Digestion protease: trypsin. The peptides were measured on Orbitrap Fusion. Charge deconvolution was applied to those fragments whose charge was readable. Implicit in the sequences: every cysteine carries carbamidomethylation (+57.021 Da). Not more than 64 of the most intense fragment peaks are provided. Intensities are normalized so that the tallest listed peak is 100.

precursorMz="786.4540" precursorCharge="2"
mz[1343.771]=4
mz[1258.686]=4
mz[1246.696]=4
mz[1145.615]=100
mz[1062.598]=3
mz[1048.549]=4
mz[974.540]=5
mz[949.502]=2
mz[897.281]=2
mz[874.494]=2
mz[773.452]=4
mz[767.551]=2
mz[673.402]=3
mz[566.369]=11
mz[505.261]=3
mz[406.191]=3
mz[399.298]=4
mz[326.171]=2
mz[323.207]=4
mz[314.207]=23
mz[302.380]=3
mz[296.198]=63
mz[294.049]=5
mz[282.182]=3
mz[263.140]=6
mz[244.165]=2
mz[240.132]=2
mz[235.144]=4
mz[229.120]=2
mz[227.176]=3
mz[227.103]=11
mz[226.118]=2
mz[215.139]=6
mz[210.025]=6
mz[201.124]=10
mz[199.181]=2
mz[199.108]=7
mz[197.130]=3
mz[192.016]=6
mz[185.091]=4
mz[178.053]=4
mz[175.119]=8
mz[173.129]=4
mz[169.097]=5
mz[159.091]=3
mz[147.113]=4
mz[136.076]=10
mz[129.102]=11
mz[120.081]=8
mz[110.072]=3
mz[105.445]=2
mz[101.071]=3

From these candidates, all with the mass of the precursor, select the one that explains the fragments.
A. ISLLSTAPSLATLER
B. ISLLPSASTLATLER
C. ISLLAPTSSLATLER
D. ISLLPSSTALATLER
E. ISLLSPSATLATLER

Best fit: D

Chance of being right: 99%
Fragment assignments: 175.119 = y1; 773.452 = y7; 874.494 = y8; 1048.549 = y10; 1145.615 = y11; 1258.686 = y12; 201.124 = b2; 314.207 = b3; 296.198 = b3-H2O; 173.129 = a2; 185.091 = PS internal; 197.130 = TL-H2O internal; 199.181 = LL-CO internal; 215.139 = TL internal; 227.176 = LL internal